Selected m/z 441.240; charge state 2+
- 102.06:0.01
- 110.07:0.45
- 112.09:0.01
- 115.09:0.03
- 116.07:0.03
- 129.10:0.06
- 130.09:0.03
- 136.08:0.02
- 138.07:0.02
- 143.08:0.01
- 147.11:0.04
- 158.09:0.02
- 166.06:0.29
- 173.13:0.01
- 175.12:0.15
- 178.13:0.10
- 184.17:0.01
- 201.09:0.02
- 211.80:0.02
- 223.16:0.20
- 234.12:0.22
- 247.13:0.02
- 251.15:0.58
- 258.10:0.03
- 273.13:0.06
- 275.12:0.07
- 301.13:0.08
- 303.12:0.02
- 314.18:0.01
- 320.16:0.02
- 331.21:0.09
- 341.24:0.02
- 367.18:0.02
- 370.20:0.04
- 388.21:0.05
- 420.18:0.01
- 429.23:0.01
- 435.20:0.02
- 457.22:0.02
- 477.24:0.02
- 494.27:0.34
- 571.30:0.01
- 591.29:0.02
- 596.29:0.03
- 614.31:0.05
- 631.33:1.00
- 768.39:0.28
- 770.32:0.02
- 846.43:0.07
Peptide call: LHHYGVR
How sure: high, 99%
Lower-ranked matches: -
PTMs: none | Calculated mass: 880.4668 Da | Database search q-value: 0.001 | Source protein: Bifunctional malic/malolactic enzyme (ytsJ, O34962) | Protein positions: 203-209 | Taxon: Bacillus subtilis | Cleavage: one end was not made by the enzyme
Annotated peaks: 110.07 = Imm-H | 112.09 = Imm-R-NH3 | 136.08 = Imm-Y | 158.09 = y1-NH3 | 175.12 = y1 | 223.16 = a2 | 247.13 = internal-HH-CO | 251.15 = b2 | 273.13 = internal-HY-CO | 275.12 = internal-HH | 301.13 = internal-HY | 314.18 = y3-NH3 | 320.16 = internal-YGV | 331.21 = y3 | 370.20 = b3-H2O | 388.21 = b3 | 457.22 = internal-HYGV | 477.24 = y4-NH3 | 494.27 = y4 | 614.31 = y5-NH3 | 631.33 = y5 | 768.39 = y6

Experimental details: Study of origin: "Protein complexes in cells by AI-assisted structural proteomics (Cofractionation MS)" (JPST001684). The biological material was derived from Bacillus subtilis subsp. subtilis str. 168. Recorded for this sample: strain: 168. Proteins were proteolysed with trypsin. These spectra were measured on Q Exactive.